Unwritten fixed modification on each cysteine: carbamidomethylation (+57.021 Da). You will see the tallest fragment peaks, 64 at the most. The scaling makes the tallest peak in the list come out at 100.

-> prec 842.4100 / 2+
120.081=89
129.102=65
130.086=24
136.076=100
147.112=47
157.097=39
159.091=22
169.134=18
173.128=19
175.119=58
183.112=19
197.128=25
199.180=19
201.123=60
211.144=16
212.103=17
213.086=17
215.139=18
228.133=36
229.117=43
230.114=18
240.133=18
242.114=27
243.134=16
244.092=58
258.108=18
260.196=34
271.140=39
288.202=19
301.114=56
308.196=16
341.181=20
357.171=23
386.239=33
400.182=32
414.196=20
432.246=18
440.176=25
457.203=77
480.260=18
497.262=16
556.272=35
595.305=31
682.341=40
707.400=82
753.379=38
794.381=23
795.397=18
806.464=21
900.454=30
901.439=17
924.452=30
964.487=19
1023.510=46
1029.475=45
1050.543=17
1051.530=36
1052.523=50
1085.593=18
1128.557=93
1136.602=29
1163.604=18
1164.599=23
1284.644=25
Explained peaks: 120.081 (Imm-F), 129.102 (a1), 130.086 (y1-17), 136.076 (Imm-Y), 147.112 (y1), 157.097 (b1), 201.123 (internal-VE-28), 229.117 (internal-VE), 244.092 (internal-NE), 260.196 (y2), 271.140 (b2), 301.114 (internal-NEG), 400.182 (b3), 432.246 (y4), 440.176 (b4-17), 457.203 (b4), 556.272 (b5), 595.305 (y5), 682.341 (y6), 753.379 (y7), 900.454 (y8), 1029.475 (y9), 1128.557 (y10), 1284.644 (y12)
Top candidate: (carb)-LNEGVVEFASYGDLK
Posterior probability: 99%
Elemental formula: C75H114N18O26
Precursor mass error: -5.8 ppm
Matched intensity: 54%
Bonds covered: 13 of 14
Protein match: Serine/arginine-rich splicing factor 5 (SRSF5, Q13243)
Precursor neutral mass: 1682.805 Da
Order taken from the database: G12-D13

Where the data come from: Sample source (organism): Homo sapiens. Experimental condition: run type: fraction series; strain: HEK293; material: cells; dose: 250 µg peptide; fraction: 01. The digest was prepared with trypsin. Note that fragmentation was by HCD.